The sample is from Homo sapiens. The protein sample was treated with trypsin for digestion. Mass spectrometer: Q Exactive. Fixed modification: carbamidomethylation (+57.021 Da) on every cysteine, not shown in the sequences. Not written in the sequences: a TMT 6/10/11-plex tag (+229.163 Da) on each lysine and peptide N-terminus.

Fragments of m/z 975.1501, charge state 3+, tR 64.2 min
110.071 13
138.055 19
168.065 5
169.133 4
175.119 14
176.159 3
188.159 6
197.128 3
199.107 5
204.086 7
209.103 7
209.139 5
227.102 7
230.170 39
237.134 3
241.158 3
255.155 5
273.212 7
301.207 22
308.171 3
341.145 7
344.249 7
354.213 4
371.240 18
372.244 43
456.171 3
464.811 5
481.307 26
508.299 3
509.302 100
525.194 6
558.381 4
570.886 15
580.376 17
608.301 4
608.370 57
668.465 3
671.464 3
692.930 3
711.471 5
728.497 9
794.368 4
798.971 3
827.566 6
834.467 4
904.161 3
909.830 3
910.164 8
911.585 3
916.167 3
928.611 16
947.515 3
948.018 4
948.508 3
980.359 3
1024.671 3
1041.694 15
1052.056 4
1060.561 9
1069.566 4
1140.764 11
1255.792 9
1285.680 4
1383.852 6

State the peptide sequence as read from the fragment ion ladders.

From precursor m/z 975.1501 and charge 3+, the neutral mass comes to 2922.428 Da.

In the y series, reading runs from the C-terminus and begins at water plus a proton (19.018):
y1 175.119: +156.101 = R
y3 371.240: +196.121 = perhaps P + V (order unknown)
y4 728.497: +357.257 = K(+229.16)
y5 827.566: +99.069 = V
y6 928.611: +101.045 = T
y7 1041.694: +113.083 = L/I
y8 1140.764: +99.070 = V
y9 1255.792: +115.028 = D
y10 1383.852: +128.060 = Q
Step from the last y ion to MH+: 1539.58 = residues not identified by this step

b ions, from the N-terminus, starting at a proton (1.007):
b1 301.207: +300.200 = A with the terminal +229.16
b2 372.244: +71.037 = A
b3 509.302: +137.058 = H
b4 608.370: +99.068 = V
b6 834.467: +226.097 = perhaps E + P (order unknown)
b7 948.508: +114.041 = N

The complement of y 1383.852 lies 592.08 from b 948.508: residues not identified by this step

Result: AAHV[gap 226.097]N[gap 592.08]QDVLTVK[gap 196.121]R, incomplete where a mass is shown. Any L could be I.

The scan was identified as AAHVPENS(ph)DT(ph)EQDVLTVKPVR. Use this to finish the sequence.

226.097: PE, 226.095 by calculation
592.08: S(ph)DT(ph)E, 592.082 by calculation
196.121: PV, 196.121 by calculation
Whole peptide: calculated 2922.430 Da, measured 2922.428.

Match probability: 99%
Peak labels: 509.302 is b3, 608.370 is b4, 372.244 is b2, 230.170 is whole tag, 481.307 is a3, 301.207 is b1, 371.240 is y3, 580.376 is a4, 928.611 is y6, 570.886 is y8^2, 1041.694 is y7, 175.119 is y1, 110.071 is immonium H, 1140.764 is y8, 728.497 is y4, 1255.792 is y9, 273.212 is a1, 344.249 is a2, 209.103 is AH internal, 227.102 is PE internal, 341.145 is PEN internal, 1383.852 is y10, 827.566 is y5, 199.107 is PE-CO internal, 255.155 is b3^2, 711.471 is y4-NH3, 209.139 is HV-CO internal, 464.811 is y6^2, 558.381 is TVK internal, 834.467 is b6, 354.213 is y3-NH3, 169.133 is VP-CO internal, 237.134 is HV internal, 671.464 is LTVK internal, 911.585 is y6-NH3, 948.508 is b7, 308.171 is AHV internal, 1024.671 is y7-NH3, 197.128 is VP internal